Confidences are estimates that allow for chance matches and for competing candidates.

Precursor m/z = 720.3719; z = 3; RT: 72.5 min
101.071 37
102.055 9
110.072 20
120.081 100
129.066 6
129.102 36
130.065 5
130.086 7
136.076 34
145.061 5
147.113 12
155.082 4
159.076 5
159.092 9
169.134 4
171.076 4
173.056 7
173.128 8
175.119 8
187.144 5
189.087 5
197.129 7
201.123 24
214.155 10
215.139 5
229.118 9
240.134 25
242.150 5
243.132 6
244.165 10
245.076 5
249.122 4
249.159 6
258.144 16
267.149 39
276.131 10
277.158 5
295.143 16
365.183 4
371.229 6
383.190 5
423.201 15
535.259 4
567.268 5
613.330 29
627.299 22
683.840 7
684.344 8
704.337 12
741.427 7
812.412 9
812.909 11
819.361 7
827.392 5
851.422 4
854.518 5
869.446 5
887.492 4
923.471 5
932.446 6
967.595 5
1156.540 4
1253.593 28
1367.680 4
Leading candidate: FFQIGTVLPSHLDHYQEK (99%)
Mass error: +4.2 ppm
Bond coverage: 11 of 17
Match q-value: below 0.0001
Protein's organism: Drosophila melanogaster
Peak labels: imm Q 101.071, imm E 102.055, imm H 110.072, imm F 120.081, y1-H2O 129.102, y1-NH3 130.086, imm Y 136.076, y1 147.113, internal GT 159.076, internal TV-CO 173.128, internal TV 201.123, internal QI-CO 214.155, internal LD 229.118, internal QI 242.150, y2-H2O 258.144, a2 267.149, b2 295.143, internal IGTV 371.229, b3 423.201, y8++ 535.259, y10++ 627.299, y11++ 683.840, y11++ iso1 684.344, y5 704.337, y14++ 812.412, y14++ iso1 812.909, y6 819.361, b15-H2O++ 869.446, y7 932.446, y9 1156.540, y10 1253.593

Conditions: Organism(s): Drosophila melanogaster. The sample was digested using trypsin. Instrument used: Q Exactive. Fragmentation used: HCD.